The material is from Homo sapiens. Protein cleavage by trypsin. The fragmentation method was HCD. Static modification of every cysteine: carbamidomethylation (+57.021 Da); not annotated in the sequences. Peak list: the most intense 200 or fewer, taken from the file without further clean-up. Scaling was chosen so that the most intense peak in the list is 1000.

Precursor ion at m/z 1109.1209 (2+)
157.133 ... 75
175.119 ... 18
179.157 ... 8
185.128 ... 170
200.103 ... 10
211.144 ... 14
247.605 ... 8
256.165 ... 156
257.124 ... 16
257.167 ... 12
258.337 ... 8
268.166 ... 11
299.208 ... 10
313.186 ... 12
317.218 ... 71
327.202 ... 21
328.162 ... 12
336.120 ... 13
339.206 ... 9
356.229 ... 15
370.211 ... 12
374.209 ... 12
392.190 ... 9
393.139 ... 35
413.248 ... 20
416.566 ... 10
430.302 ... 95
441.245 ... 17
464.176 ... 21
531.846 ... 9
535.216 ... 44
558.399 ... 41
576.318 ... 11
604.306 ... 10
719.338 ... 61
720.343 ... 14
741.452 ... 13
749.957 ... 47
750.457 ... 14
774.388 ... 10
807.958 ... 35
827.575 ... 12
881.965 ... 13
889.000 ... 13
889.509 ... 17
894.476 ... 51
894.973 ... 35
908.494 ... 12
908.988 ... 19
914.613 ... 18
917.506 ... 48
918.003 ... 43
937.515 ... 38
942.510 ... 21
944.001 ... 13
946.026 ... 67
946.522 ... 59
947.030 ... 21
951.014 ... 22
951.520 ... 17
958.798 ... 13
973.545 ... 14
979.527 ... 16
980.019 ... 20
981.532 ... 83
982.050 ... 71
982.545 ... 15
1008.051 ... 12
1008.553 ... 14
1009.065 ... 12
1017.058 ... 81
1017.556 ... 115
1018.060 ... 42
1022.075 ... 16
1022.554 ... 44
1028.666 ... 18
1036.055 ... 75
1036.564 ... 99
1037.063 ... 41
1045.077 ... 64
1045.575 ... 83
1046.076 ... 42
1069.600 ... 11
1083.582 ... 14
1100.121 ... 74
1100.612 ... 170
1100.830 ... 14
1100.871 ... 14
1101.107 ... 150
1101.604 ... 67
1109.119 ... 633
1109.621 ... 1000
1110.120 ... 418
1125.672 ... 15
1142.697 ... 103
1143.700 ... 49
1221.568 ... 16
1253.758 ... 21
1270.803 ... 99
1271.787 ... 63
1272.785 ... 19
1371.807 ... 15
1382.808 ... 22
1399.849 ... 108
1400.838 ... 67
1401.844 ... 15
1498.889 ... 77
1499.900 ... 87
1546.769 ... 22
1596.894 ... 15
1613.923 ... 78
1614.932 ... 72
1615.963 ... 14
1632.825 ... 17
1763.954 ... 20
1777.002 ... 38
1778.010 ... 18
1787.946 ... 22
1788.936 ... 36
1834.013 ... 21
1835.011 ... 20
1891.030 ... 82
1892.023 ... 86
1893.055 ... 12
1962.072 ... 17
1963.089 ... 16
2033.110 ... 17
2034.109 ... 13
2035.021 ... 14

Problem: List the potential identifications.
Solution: ALAAGGYDVEKNNSRIKLGLK
P(correct): 0.99
Next best: -

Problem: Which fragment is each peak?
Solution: y3 317.218; y4 430.302; y5 558.399; y7 827.575; y8 914.613; y9 1028.666; y10 1142.697; y11 1270.803; y12 1399.849; y13 1498.889; y13^2 749.957; y14 1613.923; y15 1777.002; y15^2 889.000; y16 1834.013; y16^2 917.506; y17 1891.030; y17^2 946.026; y18 1962.072; y18^2 981.532; y19 2033.110; y19^2 1017.058; b2 185.128; b3 256.165; b4 327.202; b6 441.245; b7 604.306; b8 719.338; b15 1546.769; b17 1787.946; b17^2 894.476; b18^2 951.014; b19^2 979.527; b20^2 1036.055; y3-H2O 299.208; y10-NH3 1125.672; y11-NH3 1253.758; y12-NH3 1382.808; y13-NH3^2 741.452; y14-NH3 1596.894; y16-H2O^2 908.494; y16-NH3^2 908.988; y17-NH3^2 937.515; y19-H2O^2 1008.051; b18-NH3^2 942.510; a2 157.133; a6 413.248; precursor-H2O^2 1100.121; precursor-NH3^2 1100.612; precursor^2 1109.119; int(AAG) 200.103; int(AAGG) 257.124; int(LAAG) 313.186; int(GYD) 336.120; int(GGYD) 393.139; b3 13C 257.167; b8 13C 720.343; y13^2 13C 750.457; y15^2 13C 889.509; b17^2 13C 894.973; y16^2 13C 918.003; y17^2 13C 946.522; y17^2 13C2 947.030; b18^2 13C 951.520; y19-H2O^2 13C 1008.553; y19^2 13C 1017.556; y19^2 13C2 1018.060; b20^2 13C 1036.564; b20^2 13C2 1037.063; precursor-NH3^2 13C 1101.107; precursor-NH3^2 13C2 1101.604; precursor^2 13C 1109.621; precursor^2 13C2 1110.120; y10 13C 1143.700; y13 13C 1499.900; y14 13C 1614.932; y15 13C 1778.010; b17 13C 1788.936; y16 13C 1835.011; y17 13C 1892.023; y18 13C 1963.089; y19 13C 2034.109

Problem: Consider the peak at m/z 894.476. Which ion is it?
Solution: m/z 894.476, ion b17^2, the first 17 residues (ALAAGGYDVEKNNSRIK), charge 2+.

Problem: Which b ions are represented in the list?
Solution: b2, b3, b4, b6, b7, b8, b15, b17, b18, b19 and b20.

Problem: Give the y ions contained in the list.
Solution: y3, y4, y5, y7, y8, y9, y10, y11, y12, y13, y14, y15, y16, y17, y18 and y19.

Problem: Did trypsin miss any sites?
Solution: n = 3; after K11, R15 and K17.